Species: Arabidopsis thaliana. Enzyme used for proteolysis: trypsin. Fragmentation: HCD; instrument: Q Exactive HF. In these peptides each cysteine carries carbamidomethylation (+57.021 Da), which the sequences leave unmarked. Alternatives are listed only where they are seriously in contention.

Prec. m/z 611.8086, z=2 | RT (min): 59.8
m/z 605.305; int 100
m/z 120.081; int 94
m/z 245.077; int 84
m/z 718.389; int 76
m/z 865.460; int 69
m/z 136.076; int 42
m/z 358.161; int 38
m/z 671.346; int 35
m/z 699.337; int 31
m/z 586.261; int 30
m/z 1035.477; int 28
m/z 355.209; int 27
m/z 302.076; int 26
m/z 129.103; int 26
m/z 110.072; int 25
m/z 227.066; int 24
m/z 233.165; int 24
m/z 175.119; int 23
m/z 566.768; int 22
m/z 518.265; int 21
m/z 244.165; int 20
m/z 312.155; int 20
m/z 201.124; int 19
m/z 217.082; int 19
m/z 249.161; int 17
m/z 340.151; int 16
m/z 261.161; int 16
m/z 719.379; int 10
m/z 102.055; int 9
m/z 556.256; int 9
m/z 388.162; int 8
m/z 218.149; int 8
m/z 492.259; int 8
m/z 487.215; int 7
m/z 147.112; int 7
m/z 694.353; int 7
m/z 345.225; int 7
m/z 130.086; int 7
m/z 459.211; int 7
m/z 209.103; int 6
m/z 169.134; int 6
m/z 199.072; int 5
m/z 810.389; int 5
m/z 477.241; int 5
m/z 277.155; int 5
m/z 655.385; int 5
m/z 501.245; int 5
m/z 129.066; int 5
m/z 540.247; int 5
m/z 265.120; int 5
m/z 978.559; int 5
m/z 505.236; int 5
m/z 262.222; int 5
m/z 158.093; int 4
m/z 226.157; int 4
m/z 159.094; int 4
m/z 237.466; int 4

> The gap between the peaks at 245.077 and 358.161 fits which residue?
Peak-to-peak difference 113.084; matches leucine or isoleucine (L/I), residue mass 113.084.

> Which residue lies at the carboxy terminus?
Lysine (K).

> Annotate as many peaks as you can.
[(147.112, "y1 +K"), (218.149, "y2 +A"), (355.209, "y3 +H"), (518.265, "y4 +Y"), (605.305, "y5 +S"), (718.389, "y6 +I"), (865.460, "y7 +F"), (978.559, "y8 +I"), (245.077, "b2 +ED"), (358.161, "b3 +I"), (505.236, "b4 +F"), (129.103, "y1-H2O"), (130.086, "y1-NH3"), (201.124, "y2-NH3"), (501.245, "y4-NH3"), (227.066, "b2-H2O"), (340.151, "b3-H2O"), (487.215, "b4-H2O"), (102.055, "a1"), (217.082, "a2"), (209.103, "int. HA"), (233.165, "int. IF-CO"), (261.161, "int. IF"), (388.162, "int. SYH"), (110.072, "imm H"), (120.081, "imm F"), (136.076, "imm Y")]

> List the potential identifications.
EDIFISYHAK
Est. probability: 0.99

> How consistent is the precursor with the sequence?
With a calculated m/z of 611.8088, the error comes to -0.3 ppm.